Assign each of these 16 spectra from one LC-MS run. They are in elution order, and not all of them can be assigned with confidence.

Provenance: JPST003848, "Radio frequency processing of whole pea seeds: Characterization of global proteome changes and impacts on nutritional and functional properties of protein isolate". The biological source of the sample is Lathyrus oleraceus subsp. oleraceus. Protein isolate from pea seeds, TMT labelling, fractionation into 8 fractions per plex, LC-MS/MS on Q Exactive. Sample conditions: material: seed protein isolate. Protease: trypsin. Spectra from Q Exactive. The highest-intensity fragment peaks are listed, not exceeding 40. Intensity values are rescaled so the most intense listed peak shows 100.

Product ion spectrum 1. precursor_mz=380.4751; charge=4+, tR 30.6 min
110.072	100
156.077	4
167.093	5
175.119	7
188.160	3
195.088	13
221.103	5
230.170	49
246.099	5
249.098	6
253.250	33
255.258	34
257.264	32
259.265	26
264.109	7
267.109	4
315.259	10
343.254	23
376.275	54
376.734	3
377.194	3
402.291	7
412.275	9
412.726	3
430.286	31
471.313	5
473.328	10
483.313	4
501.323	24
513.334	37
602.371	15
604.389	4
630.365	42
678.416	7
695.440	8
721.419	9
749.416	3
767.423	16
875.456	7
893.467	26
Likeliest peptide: [TMT6plex]-LSAEHGS[Dehydrated]LHK[TMT6plex]
Confidence: 90%
Intensity explained: 77%
Peak labels:
Imm-H 110.072
y1 376.275
whole tag 230.170
b4 630.365
y2 513.334
b2 430.286
b7 893.467
b3 501.323
b1 343.254
b5 767.423
a4 602.371
HG internal 195.088
a3 473.328
a1 315.259
b2-H2O 412.275
y4 695.440
y4-NH3 678.416
a2 402.291
HGS[Dehydrated] internal 264.109
b7-H2O 875.456
EH-H2O internal 249.098
HG-CO internal 167.093
HGS[Dehydrated]-H2O internal 246.099
b3-H2O 483.313
EH internal 267.109
HGS[Dehydrated]L internal 377.194
y5^2 376.734
b5-H2O 749.416
b6^2 412.726

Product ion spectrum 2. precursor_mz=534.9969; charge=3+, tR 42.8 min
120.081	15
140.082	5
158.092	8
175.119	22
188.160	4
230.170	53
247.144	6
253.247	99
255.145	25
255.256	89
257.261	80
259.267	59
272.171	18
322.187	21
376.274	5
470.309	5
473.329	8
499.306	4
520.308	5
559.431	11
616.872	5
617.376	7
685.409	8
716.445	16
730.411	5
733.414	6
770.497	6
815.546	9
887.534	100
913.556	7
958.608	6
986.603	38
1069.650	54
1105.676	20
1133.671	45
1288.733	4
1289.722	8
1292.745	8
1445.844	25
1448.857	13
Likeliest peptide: [TMT6plex]-K[TMT6plex]QGDVFVVPR
Confidence: 99%
Intensity explained: 42% | Specificity: one end was not made by the enzyme
Peak labels:
b4 887.534
whole tag 230.170
b6 1133.671
b5 986.603
y2-NH3 255.145
y1 175.119
a6 1105.676
y2 272.171
y6 716.445
Imm-F 120.081
a1 559.431
y1-NH3 158.092
y5 617.376
a5 958.608
y4 470.309
b7^2 616.872

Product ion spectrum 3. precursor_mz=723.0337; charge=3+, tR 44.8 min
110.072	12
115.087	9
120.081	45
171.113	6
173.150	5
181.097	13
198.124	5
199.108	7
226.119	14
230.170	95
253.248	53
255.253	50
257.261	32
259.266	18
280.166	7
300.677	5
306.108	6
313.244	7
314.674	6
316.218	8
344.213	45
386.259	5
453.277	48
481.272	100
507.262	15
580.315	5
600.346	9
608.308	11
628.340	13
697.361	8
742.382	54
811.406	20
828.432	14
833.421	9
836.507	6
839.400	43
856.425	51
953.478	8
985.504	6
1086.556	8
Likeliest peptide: [+229.1629]-NHFNNPQTC[+45.9877]K[+229.1629]PTVY
Confidence: 90%
Peak labels:
b2 481.272
whole tag 230.170
b4 742.382
b5 856.425
a2 453.277
Imm-F 120.081
b1 344.213
b5-NH3 839.400
C[+45.9877]K[+229.1629] internal 507.262
PQ internal 226.119
a5 828.432
b3 628.340
PT-H2O internal 181.097
Imm-H 110.072
TC[+45.9877]K[+229.1629] internal 608.308
a3 600.346
PQTC[+45.9877]K[+229.1629] internal 833.421
y7 1086.556
a1 316.218
b6 953.478
PT internal 199.108
y5 836.507
PT-CO internal 171.113
b3^2 314.674
y6 985.504
PQ-CO internal 198.124

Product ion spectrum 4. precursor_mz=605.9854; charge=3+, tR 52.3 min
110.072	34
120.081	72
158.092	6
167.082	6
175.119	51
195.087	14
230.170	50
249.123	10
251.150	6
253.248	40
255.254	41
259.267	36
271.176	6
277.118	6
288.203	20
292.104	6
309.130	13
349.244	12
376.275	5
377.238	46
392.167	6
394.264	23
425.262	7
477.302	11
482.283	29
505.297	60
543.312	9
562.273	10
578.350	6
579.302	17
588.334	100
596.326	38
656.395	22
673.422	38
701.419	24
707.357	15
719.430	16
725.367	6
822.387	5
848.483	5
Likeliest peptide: [TMT6plex]-FQT[Dehydrated]LFENENGHIR
Confidence: 85%
Intensity explained: 76%
Peak labels:
b3 588.334
Imm-F 120.081
b2 505.297
y1 175.119
whole tag 230.170
b1 377.238
y5 596.326
a4 673.422
Imm-H 110.072
y4 482.283
b4 701.419
y2 288.203
y5-NH3 579.302
y6-H2O 707.357
GH internal 195.087
NGH internal 309.130
a1 349.244
a2 477.302
FE-CO internal 249.123
y3 425.262
y2-NH3 271.176
y6 725.367
FE internal 277.118
y1-NH3 158.092
HI internal 251.150
y7-NH3 822.387
b5 848.483

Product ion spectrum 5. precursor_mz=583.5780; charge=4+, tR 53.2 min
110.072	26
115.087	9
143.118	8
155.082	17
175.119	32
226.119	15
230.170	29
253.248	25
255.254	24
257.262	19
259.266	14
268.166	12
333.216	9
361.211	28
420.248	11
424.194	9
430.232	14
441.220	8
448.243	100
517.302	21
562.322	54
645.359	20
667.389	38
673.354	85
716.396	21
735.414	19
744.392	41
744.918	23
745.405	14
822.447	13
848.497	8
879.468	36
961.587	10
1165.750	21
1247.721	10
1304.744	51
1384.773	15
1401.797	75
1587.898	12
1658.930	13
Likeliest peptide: [TMT6plex]-MSPQAVSPGLVRPDLLHER
Confidence: 99%
Intensity explained: 76% | Specificity: one end was not made by the enzyme
Peak labels:
b2 448.243
b4 673.354
y12 1401.797
y11 1304.744
b5 744.392
y5 667.389
y7 879.468
y1 175.119
whole tag 230.170
b1 361.211
Imm-H 110.072
y13^2 744.918
a3 517.302
a5 716.396
a4 645.359
PG internal 155.082
PQ internal 226.119
y12-NH3 1384.773
b2-H2O 430.232
y15 1658.930
y14 1587.898
PGL internal 268.166
a2 420.248
y10 1247.721
y3-NH3 424.194
a1 333.216
y3 441.220

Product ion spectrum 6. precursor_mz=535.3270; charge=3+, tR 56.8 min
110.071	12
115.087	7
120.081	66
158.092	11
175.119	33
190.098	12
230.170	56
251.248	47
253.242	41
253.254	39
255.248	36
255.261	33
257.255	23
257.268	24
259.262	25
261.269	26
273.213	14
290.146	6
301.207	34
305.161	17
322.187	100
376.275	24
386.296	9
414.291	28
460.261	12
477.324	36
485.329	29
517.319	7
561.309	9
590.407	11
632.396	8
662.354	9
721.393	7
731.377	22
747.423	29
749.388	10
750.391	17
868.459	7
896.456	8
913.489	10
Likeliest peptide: no reliable match

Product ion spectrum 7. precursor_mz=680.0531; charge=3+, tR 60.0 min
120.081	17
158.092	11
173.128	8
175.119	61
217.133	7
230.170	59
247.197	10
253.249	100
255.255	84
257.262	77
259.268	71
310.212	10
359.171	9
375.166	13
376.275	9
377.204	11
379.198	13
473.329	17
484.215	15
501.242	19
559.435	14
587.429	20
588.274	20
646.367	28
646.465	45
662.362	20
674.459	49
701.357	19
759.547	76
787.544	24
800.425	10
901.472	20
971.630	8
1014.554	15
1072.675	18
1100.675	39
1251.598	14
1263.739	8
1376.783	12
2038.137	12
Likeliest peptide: [TMT6plex]-K[TMT6plex]SLPSEFEP[Oxidation]FNLR
Confidence: 70%
Peak labels:
a3 759.547
y1 175.119
whole tag 230.170
b2 674.459
a2 646.465
b6 1100.675
b3 787.544
b1 587.429
y5 662.362
a6 1072.675
Imm-F 120.081
y10 1251.598
a1 559.435
P[Oxidation]FN internal 375.166
precursor 2038.137
b8 1376.783
y1-NH3 158.092
b5 971.630

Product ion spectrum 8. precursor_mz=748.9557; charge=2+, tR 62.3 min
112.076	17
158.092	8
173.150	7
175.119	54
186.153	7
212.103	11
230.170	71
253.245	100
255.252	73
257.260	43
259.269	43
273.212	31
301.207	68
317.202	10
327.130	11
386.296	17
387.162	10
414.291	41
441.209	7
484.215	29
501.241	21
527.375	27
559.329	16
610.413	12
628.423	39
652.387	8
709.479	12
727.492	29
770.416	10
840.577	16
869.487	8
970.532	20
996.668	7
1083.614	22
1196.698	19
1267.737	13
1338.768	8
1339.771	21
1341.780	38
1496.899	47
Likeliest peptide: [TMT6plex]-AILTVLRPNDR
Confidence: 75%
Peak labels:
whole tag 230.170
b1 301.207
y1 175.119
b2 414.291
b4 628.423
a1 273.212
b5 727.492
y4-NH3 484.215
b3 527.375
y9 1083.614
y4 501.241
y8 970.532
y10 1196.698
a2 386.296
b6 840.577
b4-H2O 610.413
b5-H2O 709.479
PND internal 327.130
PN internal 212.103
y3-NH3 387.162
y6 770.416
y1-NH3 158.092
y7 869.487
b7 996.668

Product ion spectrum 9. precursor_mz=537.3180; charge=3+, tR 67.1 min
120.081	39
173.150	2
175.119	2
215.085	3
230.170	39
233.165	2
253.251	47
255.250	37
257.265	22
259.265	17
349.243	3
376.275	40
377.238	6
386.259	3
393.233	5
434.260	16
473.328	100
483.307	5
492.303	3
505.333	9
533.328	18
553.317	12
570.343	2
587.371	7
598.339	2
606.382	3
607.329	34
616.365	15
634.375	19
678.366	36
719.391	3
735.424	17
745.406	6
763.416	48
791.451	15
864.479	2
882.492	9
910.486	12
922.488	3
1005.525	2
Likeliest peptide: unidentified

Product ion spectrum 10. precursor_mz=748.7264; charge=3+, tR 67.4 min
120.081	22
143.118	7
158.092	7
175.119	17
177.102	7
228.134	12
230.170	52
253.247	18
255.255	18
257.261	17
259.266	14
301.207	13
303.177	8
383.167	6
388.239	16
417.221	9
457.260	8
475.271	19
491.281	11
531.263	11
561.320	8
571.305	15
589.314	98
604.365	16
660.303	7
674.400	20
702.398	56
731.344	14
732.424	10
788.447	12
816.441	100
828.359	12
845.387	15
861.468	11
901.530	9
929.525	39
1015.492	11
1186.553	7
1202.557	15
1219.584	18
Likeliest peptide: no reliable match

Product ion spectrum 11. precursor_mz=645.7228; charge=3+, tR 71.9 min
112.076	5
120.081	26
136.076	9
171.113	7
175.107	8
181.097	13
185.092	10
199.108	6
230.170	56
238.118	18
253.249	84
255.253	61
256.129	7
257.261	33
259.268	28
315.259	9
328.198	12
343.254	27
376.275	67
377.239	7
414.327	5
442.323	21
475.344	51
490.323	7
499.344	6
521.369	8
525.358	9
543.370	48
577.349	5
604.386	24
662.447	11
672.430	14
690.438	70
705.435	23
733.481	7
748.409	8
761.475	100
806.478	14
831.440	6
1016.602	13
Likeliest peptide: [TMT6plex]-LVTFAPTGLTTEVK[TMT6plex]
Confidence: 99%
Intensity explained: 69% | Specificity: one end was not made by the enzyme
Peak labels:
b5 761.475
b4 690.438
y1 376.275
whole tag 230.170
y2 475.344
b3 543.370
b1 343.254
Imm-F 120.081
y3 604.386
y4 705.435
b2 442.323
PTG-H2O internal 238.118
b4-H2O 672.430
y5 806.478
b8 1016.602
PT-H2O internal 181.097
a4 662.447
b3-H2O 525.358
a1 315.259
GL internal 171.113
PTG internal 256.129
a5 733.481
PT internal 199.108
a2 414.327

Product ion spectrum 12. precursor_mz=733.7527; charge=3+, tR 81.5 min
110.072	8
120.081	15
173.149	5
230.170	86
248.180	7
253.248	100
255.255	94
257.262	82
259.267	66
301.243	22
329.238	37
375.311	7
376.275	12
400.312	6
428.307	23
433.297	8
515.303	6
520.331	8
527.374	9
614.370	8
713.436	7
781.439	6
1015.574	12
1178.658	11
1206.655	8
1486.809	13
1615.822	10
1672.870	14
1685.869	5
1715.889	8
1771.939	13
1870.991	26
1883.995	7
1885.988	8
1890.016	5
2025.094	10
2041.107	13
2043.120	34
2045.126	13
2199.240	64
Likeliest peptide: [TMT6plex]-VVVGETLQEIVFNSGK[TMT6plex] with a sodium ion in place of a proton (+21.982 Da); the site is not settled
Confidence: 90%
Peak labels:
whole tag 230.170
precursor 2199.240
b1 329.238
y15 1870.991
b2 428.307
a1 301.243
Imm-F 120.081
y13 1672.870
y14 1771.939
y11 1486.809
y1 376.275
a9 1178.658
b3 527.374
y2 433.297
y3 520.331
b9 1206.655
b5 713.436
y5 781.439
a2 400.312

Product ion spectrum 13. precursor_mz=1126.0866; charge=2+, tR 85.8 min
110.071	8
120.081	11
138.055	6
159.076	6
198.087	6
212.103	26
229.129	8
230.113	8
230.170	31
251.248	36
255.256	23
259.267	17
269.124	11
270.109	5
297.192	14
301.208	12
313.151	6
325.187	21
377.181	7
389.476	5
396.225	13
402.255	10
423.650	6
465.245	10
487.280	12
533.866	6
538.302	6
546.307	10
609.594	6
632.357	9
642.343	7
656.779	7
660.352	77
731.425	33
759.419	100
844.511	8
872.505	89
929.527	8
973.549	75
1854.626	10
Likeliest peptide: [TMT6plex]-ATGSNVITPGGLASMAQSAAAF
Confidence: 90%
Intensity explained: 72% | Specificity: one end was not made by the enzyme
Peak labels:
b6 759.419
b7 872.505
b5 660.352
b8 973.549
a6 731.425
whole tag 230.170
PGG internal 212.103
PGGL internal 325.187
PGGLA internal 396.225
b1 301.208
Imm-F 120.081
b4 546.307
b2 402.255
a5 632.357
SAA internal 230.113
a7 844.511
b5-H2O 642.343
TPGG internal 313.151
TG internal 159.076

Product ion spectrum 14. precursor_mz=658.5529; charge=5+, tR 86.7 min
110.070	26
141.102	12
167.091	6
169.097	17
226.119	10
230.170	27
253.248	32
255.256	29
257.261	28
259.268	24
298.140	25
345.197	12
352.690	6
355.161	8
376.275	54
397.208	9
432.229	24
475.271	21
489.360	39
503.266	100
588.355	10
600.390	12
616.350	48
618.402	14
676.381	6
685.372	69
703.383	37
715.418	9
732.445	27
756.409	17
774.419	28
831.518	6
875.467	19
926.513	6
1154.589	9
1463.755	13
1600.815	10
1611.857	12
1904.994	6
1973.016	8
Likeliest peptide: [TMT6plex]-DSAISATPAEVLGHVFGLSPQEVNELK[TMT6plex] with a sodium ion in place of a proton (+21.982 Da) (unlocalised)
Confidence: 90%
Peak labels:
b3 503.266
b5-H2O 685.372
y1 376.275
b4 616.350
y2 489.360
b5 703.383
b6 774.419
y4 732.445
whole tag 230.170
Imm-H 110.070
b2 432.229
a3 475.271
b7 875.467
PA internal 169.097
b6-H2O 756.409
y3 618.402
b13 1463.755
y3-H2O 600.390
PA-CO internal 141.102
b1 345.197
a4 588.355
PQ internal 226.119
b14 1600.815
y4-NH3 715.418
PQE internal 355.161
y5 831.518

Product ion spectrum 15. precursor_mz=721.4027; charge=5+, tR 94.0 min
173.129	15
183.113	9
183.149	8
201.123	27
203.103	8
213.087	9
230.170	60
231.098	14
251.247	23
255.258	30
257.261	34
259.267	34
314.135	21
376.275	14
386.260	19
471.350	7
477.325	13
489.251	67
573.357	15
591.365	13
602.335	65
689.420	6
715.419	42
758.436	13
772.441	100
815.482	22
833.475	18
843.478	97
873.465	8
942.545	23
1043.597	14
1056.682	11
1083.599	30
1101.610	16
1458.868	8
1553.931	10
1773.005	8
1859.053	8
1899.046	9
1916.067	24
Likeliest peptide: unassigned

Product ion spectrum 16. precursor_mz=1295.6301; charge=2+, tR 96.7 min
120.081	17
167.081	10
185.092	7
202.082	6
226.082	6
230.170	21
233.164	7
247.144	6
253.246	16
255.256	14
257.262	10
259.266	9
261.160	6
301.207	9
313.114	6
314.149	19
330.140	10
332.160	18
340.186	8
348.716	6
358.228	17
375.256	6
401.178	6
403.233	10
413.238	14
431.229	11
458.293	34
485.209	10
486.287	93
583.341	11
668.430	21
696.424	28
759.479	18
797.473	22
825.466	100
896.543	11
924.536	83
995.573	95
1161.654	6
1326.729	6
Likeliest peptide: [+229.1629]-AGQPIEVAPSFVFLASNQC[+45.9877]SSY
Confidence: 90%
Peak labels:
b6 825.466
b8 995.573
b3 486.287
b7 924.536
a3 458.293
b5 696.424
a6 797.473
whole tag 230.170
a5 668.430
PSF-H2O internal 314.149
PSF internal 332.160
Imm-F 120.081
b2 358.228
IEVA internal 413.238
PSFV internal 431.229
a7 896.543
b4 583.341
PS-H2O internal 167.081
SNQ internal 330.140
b1 301.207
PIE internal 340.186
PS internal 185.092
FL-CO internal 233.164
FL internal 261.160
b11 1326.729
ASNQ internal 401.178
FV internal 247.144
b10-H2O 1161.654
SN internal 202.082